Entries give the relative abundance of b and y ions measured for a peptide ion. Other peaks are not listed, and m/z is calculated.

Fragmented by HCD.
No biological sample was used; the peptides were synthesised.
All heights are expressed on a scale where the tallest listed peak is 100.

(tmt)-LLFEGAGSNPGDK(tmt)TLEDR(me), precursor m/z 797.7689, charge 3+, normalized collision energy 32
pic 189.1346 intensité 68 = y1 / pic 304.1616 intensité 34 = y2 / pic 343.2543 intensité 46 = b1 / pic 456.3383 intensité 37 = b2 / pic 502.8005 intensité 96 = y6²⁺ / pic 546.2882 intensité 6 = y4 / pic 603.4067 intensité 13 = b3 / pic 637.3511 intensité 38 = y9²⁺
pic 732.4493 intensité 26 = b4 / pic 766.3993 intensité 29 = y12²⁺ / pic 789.4708 intensité 8 = b5 / pic 830.4286 intensité 37 = y14²⁺ / pic 860.5079 intensité 9 = b6 / pic 894.9499 intensité 17 = y15²⁺ / pic 917.5294 intensité 6 = b7 / pic 968.4841 intensité 35 = y16²⁺
pic 980.0512 intensité 7 = b15²⁺ / pic 1004.5614 intensité 18 = b8 / pic 1025.0261 intensité 40 = y17²⁺ / pic 1044.5725 intensité 18 = b16²⁺ / pic 1102.0859 intensité 52 = b17²⁺ / pic 1118.6044 intensité 100 = b9 / pic 1273.6949 intensité 11 = y9 / pic 1387.7056 intensité 23 = b12

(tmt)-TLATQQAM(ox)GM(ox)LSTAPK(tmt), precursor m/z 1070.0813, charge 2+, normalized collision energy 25
pic 444.3019 intensité 14 = b2 / pic 473.3285 intensité 100 = y2 / pic 515.3391 intensité 14 = b3 / pic 544.3656 intensité 29 = y3 / pic 616.3867 intensité 7 = b4 / pic 645.4133 intensité 14 = y4 / pic 732.4453 intensité 14 = y5 / pic 744.4453 intensité 21 = b5
pic 845.5294 intensité 7 = y6 / pic 872.5039 intensité 14 = b6 / pic 943.5410 intensité 14 = b7 / pic 1049.5863 intensité 14 = y8 / pic 1090.5764 intensité 14 = b8 / pic 1196.6217 intensité 7 = y9 / pic 1267.6588 intensité 7 = y10 / pic 1666.8341 intensité 14 = b14

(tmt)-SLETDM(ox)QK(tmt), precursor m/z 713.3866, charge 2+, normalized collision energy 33
pic 317.2022 intensité 44 = b1 / pic 376.2757 intensité 32 = y1 / pic 430.2863 intensité 29 = b2 / pic 504.3343 intensité 18 = y2 / pic 559.3289 intensité 54 = b3 / pic 651.3697 intensité 54 = y3 / pic 660.3766 intensité 17 = b4 / pic 766.3967 intensité 8 = y4
pic 775.4035 intensité 100 = b5 / pic 867.4443 intensité 16 = y5 / pic 922.4389 intensité 4 = b6 / pic 996.4869 intensité 9 = y6 / pic 1050.4974 intensité 5 = b7 / pic 1109.5710 intensité 6 = y7

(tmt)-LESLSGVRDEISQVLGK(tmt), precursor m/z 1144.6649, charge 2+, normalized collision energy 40
pic 343.2543 intensité 100 = b1 / pic 376.2757 intensité 73 = y1 / pic 433.2972 intensité 85 = y2 / pic 472.2969 intensité 50 = b2 / pic 546.3813 intensité 64 = y3 / pic 559.3289 intensité 50 = b3 / pic 645.4497 intensité 19 = y4 / pic 672.4130 intensité 35 = b4
pic 759.4450 intensité 27 = b5 / pic 765.4460 intensité 12 = y12²⁺ / pic 808.9621 intensité 10 = y13²⁺ / pic 816.4664 intensité 35 = b6 / pic 822.4437 intensité 31 = b13²⁺ / pic 860.5403 intensité 18 = y6 / pic 909.0201 intensité 20 = y15²⁺ / pic 915.5349 intensité 25 = b7
pic 973.6243 intensité 16 = y7 / pic 1071.6360 intensité 18 = b8 / pic 1186.6630 intensité 32 = b9 / pic 1315.7056 intensité 19 = b10 / pic 1643.8801 intensité 11 = b13

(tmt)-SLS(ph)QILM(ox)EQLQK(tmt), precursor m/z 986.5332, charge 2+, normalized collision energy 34
pic 317.2022 intensité 66 = b1 / pic 376.2757 intensité 100 = y1 / pic 430.2863 intensité 60 = b2 / pic 504.3343 intensité 66 = y2 / pic 617.4184 intensité 41 = y3 / pic 725.3433 intensité 2 = b4 / pic 745.4769 intensité 35 = y4 / pic 838.4273 intensité 25 = b5
pic 874.5195 intensité 32 = y5 / pic 951.5114 intensité 12 = b6 / pic 1021.5549 intensité 12 = y6 / pic 1134.6390 intensité 15 = y7 / pic 1247.7230 intensité 6 = y8 / pic 1375.7816 intensité 7 = y9

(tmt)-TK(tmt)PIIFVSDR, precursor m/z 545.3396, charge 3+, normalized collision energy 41
pic 175.1190 intensité 100 = y1 / pic 290.1459 intensité 4 = y2 / pic 344.7415 intensité 32 = b2²⁺ / pic 377.1779 intensité 7 = y3 / pic 393.2679 intensité 5 = b3²⁺ / pic 449.8099 intensité 67 = b4²⁺ / pic 476.2463 intensité 9 = y4 / pic 506.3520 intensité 60 = b5²⁺
pic 579.8862 intensité 30 = b6²⁺ / pic 623.3148 intensité 21 = y5 / pic 629.4204 intensité 6 = b7²⁺ / pic 652.4004 intensité 10 = y9²⁺ / pic 672.9364 intensité 1 = b8²⁺ / pic 688.4758 intensité 5 = b2 / pic 730.4499 intensité 12 = b9²⁺ / pic 736.3988 intensité 17 = y6
pic 849.4828 intensité 6 = y7 / pic 898.6126 intensité 5 = b4 / pic 946.5356 intensité 42 = y8 / pic 1011.6967 intensité 3 = b5 / pic 1158.7651 intensité 1 = b6

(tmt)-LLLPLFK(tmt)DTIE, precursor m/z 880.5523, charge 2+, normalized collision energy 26
pic 343.2543 intensité 24 = b1 / pic 456.3383 intensité 32 = b2 / pic 569.4224 intensité 100 = b3 / pic 596.3448 intensité 3 = y8²⁺ / pic 642.4464 intensité 12 = b7²⁺ / pic 652.8868 intensité 2 = y9²⁺ / pic 666.4752 intensité 2 = b4 / pic 699.9599 intensité 65 = b8²⁺
pic 750.4837 intensité 19 = b9²⁺ / pic 779.5592 intensité 5 = b5 / pic 807.0258 intensité 67 = b10²⁺ / pic 834.4770 intensité 5 = y5 / pic 926.6276 intensité 3 = b6 / pic 981.5454 intensité 6 = y6 / pic 1094.6295 intensité 2 = y7 / pic 1191.6823 intensité 87 = y8
pic 1304.7664 intensité 18 = y9 / pic 1417.8503 intensité 15 = y10

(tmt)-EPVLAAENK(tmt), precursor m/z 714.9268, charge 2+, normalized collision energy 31
pic 359.2128 intensité 99 = b1 / pic 376.2757 intensité 14 = y1 / pic 437.7634 intensité 1 = y6²⁺ / pic 456.2656 intensité 4 = b2 / pic 490.3187 intensité 17 = y2 / pic 535.8240 intensité 11 = y8²⁺ / pic 555.3340 intensité 14 = b3 / pic 619.3613 intensité 12 = y3
pic 668.4180 intensité 20 = b4 / pic 690.3984 intensité 19 = y4 / pic 739.4551 intensité 16 = b5 / pic 761.4355 intensité 26 = y5 / pic 810.4922 intensité 7 = b6 / pic 874.5195 intensité 18 = y6 / pic 939.5349 intensité 12 = b7 / pic 973.5880 intensité 2 = y7
pic 1053.5778 intensité 7 = b8 / pic 1070.6407 intensité 100 = y8

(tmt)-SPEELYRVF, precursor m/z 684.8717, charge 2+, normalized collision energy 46
pic 166.0863 intensité 6 = y1 / pic 265.1547 intensité 5 = y2 / pic 317.2022 intensité 49 = b1 / pic 414.2550 intensité 1 = b2 / pic 421.2558 intensité 8 = y3 / pic 543.2976 intensité 45 = b3 / pic 552.7980 intensité 3 = b7²⁺ / pic 584.3191 intensité 7 = y4
pic 602.3322 intensité 1 = b8²⁺ / pic 672.3402 intensité 100 = b4 / pic 697.4032 intensité 14 = y5 / pic 785.4243 intensité 27 = b5 / pic 826.4457 intensité 12 = y6 / pic 948.4876 intensité 8 = b6 / pic 955.4883 intensité 4 = y7 / pic 1052.5411 intensité 11 = y8

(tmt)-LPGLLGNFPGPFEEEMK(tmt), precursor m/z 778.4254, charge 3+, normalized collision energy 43
pic 343.2543 intensité 93 = b1 / pic 376.2757 intensité 56 = y1 / pic 440.3070 intensité 4 = b2 / pic 497.3285 intensité 30 = b3 / pic 507.3162 intensité 61 = y2 / pic 610.4125 intensité 100 = b4 / pic 636.3588 intensité 38 = y3 / pic 723.4966 intensité 24 = b5
pic 765.4014 intensité 42 = y4 / pic 780.5181 intensité 29 = b6 / pic 894.5610 intensité 40 = b7 / pic 1041.5125 intensité 12 = y6 / pic 1138.5652 intensité 11 = y7 / pic 1195.5867 intensité 13 = y8 / pic 1292.6394 intensité 14 = y9